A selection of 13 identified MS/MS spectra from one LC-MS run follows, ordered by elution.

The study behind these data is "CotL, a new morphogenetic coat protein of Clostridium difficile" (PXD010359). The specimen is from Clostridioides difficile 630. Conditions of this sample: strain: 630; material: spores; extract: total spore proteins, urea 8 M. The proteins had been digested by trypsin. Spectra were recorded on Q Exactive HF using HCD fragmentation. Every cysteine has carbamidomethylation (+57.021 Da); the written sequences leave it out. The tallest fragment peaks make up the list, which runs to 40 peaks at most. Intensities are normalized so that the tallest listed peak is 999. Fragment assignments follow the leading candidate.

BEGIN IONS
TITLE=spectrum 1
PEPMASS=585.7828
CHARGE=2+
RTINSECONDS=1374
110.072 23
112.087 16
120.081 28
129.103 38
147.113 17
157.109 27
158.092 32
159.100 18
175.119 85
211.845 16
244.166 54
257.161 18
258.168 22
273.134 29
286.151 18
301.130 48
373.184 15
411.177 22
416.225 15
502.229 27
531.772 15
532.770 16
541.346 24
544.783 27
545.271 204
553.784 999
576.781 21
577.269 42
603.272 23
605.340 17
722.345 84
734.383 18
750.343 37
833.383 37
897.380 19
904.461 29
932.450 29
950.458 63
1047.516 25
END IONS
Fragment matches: 112.087 = immonium R-NH3; 120.081 = immonium F; 157.109 = y1-H2O; 158.092 = y1-NH3; 175.119 = y1; 257.161 = y2-NH3; 373.184 = b3; 502.229 = b4; 553.784 = prec-CH4SO 2+; 576.781 = prec-H2O 2+; 577.269 = prec-NH3 2+; 603.272 = b5; 605.340 = y5-CH4SO; 722.345 = a6; 734.383 = y6-CH4SO; 750.343 = b6; 833.383 = b7-CH4SO; 897.380 = b7; 932.450 = b8-CH4SO; 950.458 = y8-CH4SO
Call: RSEETFM[Oxidation]VR (99%)
Monoisotopic mass: 1169.5499 Da | Share of listed intensity explained: 71% | Protein's organism: Clostridioides difficile

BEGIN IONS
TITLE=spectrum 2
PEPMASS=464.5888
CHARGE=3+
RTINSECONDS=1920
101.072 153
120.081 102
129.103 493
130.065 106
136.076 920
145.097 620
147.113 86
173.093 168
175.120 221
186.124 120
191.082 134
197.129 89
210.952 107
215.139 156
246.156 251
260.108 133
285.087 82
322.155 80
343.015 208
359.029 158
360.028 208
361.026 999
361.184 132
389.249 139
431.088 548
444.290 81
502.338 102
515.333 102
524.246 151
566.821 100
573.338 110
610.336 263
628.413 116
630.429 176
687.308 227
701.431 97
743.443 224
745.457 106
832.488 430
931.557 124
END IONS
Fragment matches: 145.097 = a2; 173.093 = b2; 175.120 = y1; 186.124 = y3-H2O 2+; 389.249 = y3; 502.338 = y4; 566.821 = y10 2+; 610.336 = y11 2+; 630.429 = y5; 745.457 = y6; 832.488 = y7; 931.557 = y8
Call: TASSNVSDKITIR (99%)
Monoisotopic mass: 1390.7416 Da | Share of listed intensity explained: 29% | Protein's organism: Clostridioides difficile

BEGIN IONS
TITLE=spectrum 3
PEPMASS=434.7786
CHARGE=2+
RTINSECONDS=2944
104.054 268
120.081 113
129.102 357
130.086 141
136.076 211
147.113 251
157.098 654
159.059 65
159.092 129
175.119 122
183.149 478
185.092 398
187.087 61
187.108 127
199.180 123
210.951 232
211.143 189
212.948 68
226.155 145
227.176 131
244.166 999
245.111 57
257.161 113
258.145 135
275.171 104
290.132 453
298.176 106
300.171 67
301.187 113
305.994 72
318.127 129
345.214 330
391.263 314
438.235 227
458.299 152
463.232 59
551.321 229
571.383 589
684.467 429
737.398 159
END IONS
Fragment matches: 129.102 = y1-H2O; 130.086 = y1-NH3; 147.113 = y1; 157.098 = a2; 183.149 = internal PI-CO; 185.092 = b2; 199.180 = internal IL-CO; 211.143 = internal PI; 226.155 = y2-H2O; 227.176 = internal IL; 244.166 = y2; 298.176 = b3; 345.214 = y3; 391.263 = y7 2+; 458.299 = y4; 571.383 = y5; 684.467 = y6
Call: SPILITPK (99%)
Monoisotopic mass: 867.5430 Da | Share of listed intensity explained: 64%

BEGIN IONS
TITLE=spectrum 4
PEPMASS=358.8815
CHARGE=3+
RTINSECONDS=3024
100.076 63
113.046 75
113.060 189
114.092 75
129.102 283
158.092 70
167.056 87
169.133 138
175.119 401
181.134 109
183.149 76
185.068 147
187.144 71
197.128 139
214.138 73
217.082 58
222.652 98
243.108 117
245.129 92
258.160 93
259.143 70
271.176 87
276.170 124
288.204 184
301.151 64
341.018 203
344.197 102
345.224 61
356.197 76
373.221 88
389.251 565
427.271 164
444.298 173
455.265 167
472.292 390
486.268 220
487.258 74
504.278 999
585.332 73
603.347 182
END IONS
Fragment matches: 158.092 = y1-NH3; 169.133 = internal PV-CO; 175.119 = y1; 197.128 = internal PV; 217.082 = internal DT; 245.129 = internal FP; 258.160 = b2-H2O; 259.143 = b2-NH3; 271.176 = y2-NH3; 276.170 = b2; 288.204 = y2; 344.197 = internal FPV; 356.197 = b3-NH3; 373.221 = b3; 389.251 = y3; 444.298 = a4; 455.265 = b4-NH3; 472.292 = b4; 486.268 = y4-H2O; 504.278 = y4; 585.332 = y5-H2O; 603.347 = y5
Call: KFPVVDTLR (99%)
Monoisotopic mass: 1073.6233 Da | Share of listed intensity explained: 69% | Protein's organism: Clostridioides difficile

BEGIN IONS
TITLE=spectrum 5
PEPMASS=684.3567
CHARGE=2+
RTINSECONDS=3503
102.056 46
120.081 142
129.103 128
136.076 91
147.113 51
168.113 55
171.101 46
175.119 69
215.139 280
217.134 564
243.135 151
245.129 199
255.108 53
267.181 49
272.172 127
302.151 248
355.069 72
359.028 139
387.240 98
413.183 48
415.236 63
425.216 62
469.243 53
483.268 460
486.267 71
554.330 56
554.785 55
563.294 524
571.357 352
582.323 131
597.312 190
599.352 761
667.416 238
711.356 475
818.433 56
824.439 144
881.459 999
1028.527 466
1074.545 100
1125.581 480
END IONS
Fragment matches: 102.056 = immonium E; 120.081 = immonium F; 175.119 = y1; 215.139 = a2; 217.134 = internal PF-CO; 243.135 = b2; 245.129 = internal PF; 272.172 = y2; 302.151 = internal PFG; 415.236 = internal PFGL; 469.243 = b4-H2O; 483.268 = y4; 554.785 = y10-NH3 2+; 563.294 = y10 2+; 597.312 = y5; 711.356 = y6; 824.439 = y7; 881.459 = y8; 1028.527 = y9; 1125.581 = y10
Call: LEPFGLNNPNPR (99%)
Monoisotopic mass: 1366.6993 Da | Share of listed intensity explained: 68% | Protein's organism: Clostridioides difficile

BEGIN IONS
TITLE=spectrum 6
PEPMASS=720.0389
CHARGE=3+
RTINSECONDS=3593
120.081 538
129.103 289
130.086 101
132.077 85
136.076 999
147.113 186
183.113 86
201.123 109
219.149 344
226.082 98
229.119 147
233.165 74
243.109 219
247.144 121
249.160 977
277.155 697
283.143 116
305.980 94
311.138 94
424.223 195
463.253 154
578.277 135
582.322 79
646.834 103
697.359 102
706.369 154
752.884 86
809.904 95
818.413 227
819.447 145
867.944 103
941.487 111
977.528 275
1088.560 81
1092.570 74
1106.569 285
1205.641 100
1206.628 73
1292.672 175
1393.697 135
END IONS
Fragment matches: 120.081 = immonium F; 129.103 = y1-H2O; 130.086 = y1-NH3; 136.076 = immonium Y; 147.113 = y1; 201.123 = internal VE-CO; 219.149 = internal FV-CO; 229.119 = internal VE; 243.109 = internal NQ; 247.144 = internal FV; 249.160 = a2; 277.155 = b2; 283.143 = internal YF-CO; 311.138 = internal YF; 424.223 = b3; 463.253 = y4; 578.277 = y5; 646.834 = y12 2+; 697.359 = y13 2+; 706.369 = y6; 752.884 = y14-NH3 2+; 809.904 = y15-NH3 2+; 818.413 = y15 2+; 819.447 = y7; 867.944 = y16 2+; 941.487 = y17 2+; 977.528 = y9; 1088.560 = y10-H2O; 1106.569 = y10; 1205.641 = y11; 1292.672 = y12; 1393.697 = y13
Call: LYFVNQTSVEGTIKDTNTK (99%)
Monoisotopic mass: 2157.0954 Da | Share of listed intensity explained: 92% | Protein's organism: Clostridioides difficile

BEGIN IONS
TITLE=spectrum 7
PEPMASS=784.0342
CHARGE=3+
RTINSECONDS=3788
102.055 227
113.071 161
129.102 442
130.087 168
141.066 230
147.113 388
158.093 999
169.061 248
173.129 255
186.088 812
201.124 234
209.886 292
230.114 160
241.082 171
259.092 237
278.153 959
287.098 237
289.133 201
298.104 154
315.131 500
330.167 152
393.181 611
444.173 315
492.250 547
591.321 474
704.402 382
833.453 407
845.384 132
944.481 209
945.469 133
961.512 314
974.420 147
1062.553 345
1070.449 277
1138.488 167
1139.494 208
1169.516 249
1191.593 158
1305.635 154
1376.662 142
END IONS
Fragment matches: 102.055 = immonium E; 129.102 = y1-H2O; 130.087 = y1-NH3; 147.113 = y1; 158.093 = a2; 169.061 = b2-NH3; 186.088 = b2; 230.114 = internal TQ; 241.082 = internal EE-H2O; 259.092 = internal EE; 278.153 = y2; 289.133 = internal CK; 298.104 = b3-NH3; 315.131 = b3; 393.181 = y3; 444.173 = b4; 492.250 = y4; 591.321 = y5; 704.402 = y6; 833.453 = y7; 845.384 = b7; 944.481 = y8-NH3; 961.512 = y8; 974.420 = b8; 1062.553 = y9; 1191.593 = y10; 1305.635 = y11; 1376.662 = y12
Call: NAEEICKEANETQELVVDMK (99%)
Monoisotopic mass: 2349.0828 Da | Share of listed intensity explained: 79% | Protein's organism: Clostridioides difficile

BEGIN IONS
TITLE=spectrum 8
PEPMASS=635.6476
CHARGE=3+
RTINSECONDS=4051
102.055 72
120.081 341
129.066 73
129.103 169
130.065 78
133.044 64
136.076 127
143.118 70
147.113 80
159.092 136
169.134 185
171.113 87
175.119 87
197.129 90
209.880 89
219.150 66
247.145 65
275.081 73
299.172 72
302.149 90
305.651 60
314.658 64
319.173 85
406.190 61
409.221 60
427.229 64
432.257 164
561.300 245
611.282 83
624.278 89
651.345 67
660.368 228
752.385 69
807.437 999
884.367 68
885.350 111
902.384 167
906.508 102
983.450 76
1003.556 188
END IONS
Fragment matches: 102.055 = immonium E; 120.081 = immonium F; 133.044 = immonium C(cam); 143.118 = internal AV-CO; 169.134 = internal PV-CO; 171.113 = internal AV; 175.119 = y1; 197.129 = internal PV; 219.150 = internal VF-CO; 247.145 = internal VF; 275.081 = internal CN; 299.172 = b3; 302.149 = y3-NH3; 319.173 = y3; 409.221 = b4-H2O; 427.229 = b4; 432.257 = y4; 561.300 = y5; 611.282 = b6-NH3; 660.368 = y6; 807.437 = y7; 884.367 = b8-H2O; 885.350 = b8-NH3; 902.384 = b8; 906.508 = y8; 1003.556 = y9
Call: QAVQNSCNPVFVELGSR (99%)
Monoisotopic mass: 1903.9210 Da | Share of listed intensity explained: 76% | Protein's organism: Clostridioides difficile

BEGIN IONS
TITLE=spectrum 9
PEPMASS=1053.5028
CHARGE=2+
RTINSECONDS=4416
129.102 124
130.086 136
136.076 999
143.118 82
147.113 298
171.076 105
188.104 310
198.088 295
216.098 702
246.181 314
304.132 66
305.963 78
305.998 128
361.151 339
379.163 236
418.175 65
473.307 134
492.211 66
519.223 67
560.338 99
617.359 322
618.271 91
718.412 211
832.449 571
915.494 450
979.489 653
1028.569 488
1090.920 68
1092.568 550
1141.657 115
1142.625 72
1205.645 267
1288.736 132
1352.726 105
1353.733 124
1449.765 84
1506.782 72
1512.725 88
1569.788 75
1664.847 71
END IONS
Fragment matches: 129.102 = y1-H2O; 130.086 = y1-NH3; 136.076 = immonium Y; 147.113 = y1; 188.104 = a2; 198.088 = b2-H2O; 216.098 = b2; 246.181 = y2; 361.151 = b3-H2O; 379.163 = b3; 418.175 = b4-H2O; 473.307 = y4; 519.223 = b5-H2O; 560.338 = y5; 617.359 = y6; 718.412 = y7; 832.449 = y8; 915.494 = y9-CH4SO; 979.489 = y9; 1028.569 = y10-CH4SO; 1092.568 = y10; 1141.657 = y11-CH4SO; 1205.645 = y11; 1352.726 = y12; 1353.733 = y12 iso1; 1569.788 = y14
Call: NTYGTGCFLLM[Oxidation]NTGSNIVK (99%)
Monoisotopic mass: 2104.9922 Da | Share of listed intensity explained: 87% | Protein's organism: Clostridioides difficile

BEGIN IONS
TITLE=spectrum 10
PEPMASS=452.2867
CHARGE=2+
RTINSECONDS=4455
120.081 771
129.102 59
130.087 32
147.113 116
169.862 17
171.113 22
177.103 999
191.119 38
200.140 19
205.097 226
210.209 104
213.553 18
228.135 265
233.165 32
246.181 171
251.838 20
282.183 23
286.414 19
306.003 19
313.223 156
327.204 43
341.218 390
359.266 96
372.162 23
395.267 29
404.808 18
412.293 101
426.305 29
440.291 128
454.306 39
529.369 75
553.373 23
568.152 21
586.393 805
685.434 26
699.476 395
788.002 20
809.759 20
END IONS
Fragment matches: 120.081 = immonium F; 129.102 = y1-H2O; 130.087 = y1-NH3; 147.113 = y1; 171.113 = internal IG; 177.103 = a2; 205.097 = b2; 228.135 = internal IGG; 246.181 = y2; 341.218 = internal IGGL; 359.266 = y3; 529.369 = y5; 586.393 = y6; 699.476 = y7
Call: GFIGGLLVK (99%)
Monoisotopic mass: 902.5589 Da | Share of listed intensity explained: 82% | Protein's organism: Clostridioides difficile

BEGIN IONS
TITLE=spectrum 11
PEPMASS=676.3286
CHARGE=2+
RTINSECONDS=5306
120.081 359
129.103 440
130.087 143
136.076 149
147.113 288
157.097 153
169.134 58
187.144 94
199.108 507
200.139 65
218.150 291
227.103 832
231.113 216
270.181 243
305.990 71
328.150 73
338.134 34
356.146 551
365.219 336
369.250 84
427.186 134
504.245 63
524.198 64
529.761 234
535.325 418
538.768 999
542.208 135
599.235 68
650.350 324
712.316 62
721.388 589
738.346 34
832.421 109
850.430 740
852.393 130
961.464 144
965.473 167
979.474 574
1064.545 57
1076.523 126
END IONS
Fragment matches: 120.081 = immonium F; 129.103 = y1-H2O; 130.087 = y1-NH3; 147.113 = y1; 199.108 = internal PE-CO; 200.139 = y2-H2O; 218.150 = y2; 227.103 = internal PE; 338.134 = internal PEE-H2O; 356.146 = internal PEE; 365.219 = y3; 427.186 = internal PEEA; 529.761 = y10-H2O 2+; 535.325 = y5; 538.768 = y10 2+; 542.208 = internal PEEAD; 599.235 = internal PEEADG; 650.350 = y6; 721.388 = y7; 832.421 = y8-H2O; 850.430 = y8; 961.464 = y9-H2O; 979.474 = y9; 1076.523 = y10
Call: QFPEEADGLFAK (99%)
Monoisotopic mass: 1350.6456 Da | Share of listed intensity explained: 83% | Protein's organism: Clostridioides difficile

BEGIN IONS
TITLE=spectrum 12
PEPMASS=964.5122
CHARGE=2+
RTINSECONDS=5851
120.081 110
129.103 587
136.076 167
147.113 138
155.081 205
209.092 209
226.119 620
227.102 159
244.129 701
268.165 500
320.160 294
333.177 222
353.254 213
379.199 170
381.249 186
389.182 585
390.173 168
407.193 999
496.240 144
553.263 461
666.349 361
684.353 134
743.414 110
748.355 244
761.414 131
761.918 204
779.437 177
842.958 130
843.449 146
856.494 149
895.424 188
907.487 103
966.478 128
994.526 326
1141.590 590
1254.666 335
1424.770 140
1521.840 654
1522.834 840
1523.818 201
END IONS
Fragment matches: 120.081 = immonium F; 129.103 = y1-H2O; 136.076 = immonium Y; 147.113 = y1; 155.081 = internal PG; 226.119 = b2-H2O; 227.102 = b2-NH3; 244.129 = b2; 268.165 = internal PGL; 333.177 = y3; 379.199 = a3; 381.249 = internal PGLI; 389.182 = b3-H2O; 390.173 = b3-NH3; 407.193 = b3; 496.240 = y4; 553.263 = y5; 666.349 = y6; 761.414 = y14 2+; 761.918 = y14 2+ iso1; 779.437 = y7; 842.958 = y15 2+; 907.487 = y8; 994.526 = y9; 1141.590 = y10; 1254.666 = y11; 1424.770 = y13; 1521.840 = y14; 1522.834 = y14 iso1
Call: DKYPGLIFSQILGYGEK (99%)
Monoisotopic mass: 1927.0091 Da | Share of listed intensity explained: 83% | Protein's organism: Clostridioides difficile

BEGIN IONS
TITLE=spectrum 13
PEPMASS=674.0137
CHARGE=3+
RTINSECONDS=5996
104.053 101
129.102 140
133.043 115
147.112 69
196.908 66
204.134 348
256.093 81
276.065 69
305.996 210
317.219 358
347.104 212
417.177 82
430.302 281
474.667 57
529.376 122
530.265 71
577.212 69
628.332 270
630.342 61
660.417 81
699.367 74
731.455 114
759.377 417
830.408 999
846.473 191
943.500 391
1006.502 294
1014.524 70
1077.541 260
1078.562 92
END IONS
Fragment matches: 104.053 = immonium M; 129.102 = y1-H2O; 133.043 = immonium C(cam); 147.112 = y1; 204.134 = y2; 276.065 = internal CD; 317.219 = y3; 347.104 = internal ACD; 417.177 = internal DAMV; 430.302 = y4; 529.376 = y5; 530.265 = y10-H2O 2+; 628.332 = b6; 660.417 = y6; 731.455 = y7; 759.377 = b7; 830.408 = b8; 846.473 = y8; 943.500 = b9; 1006.502 = y9; 1014.524 = b10; 1077.541 = y10
Call: KADLEAMAIACDAMVILGK (99%)
Monoisotopic mass: 2019.0203 Da | Share of listed intensity explained: 88%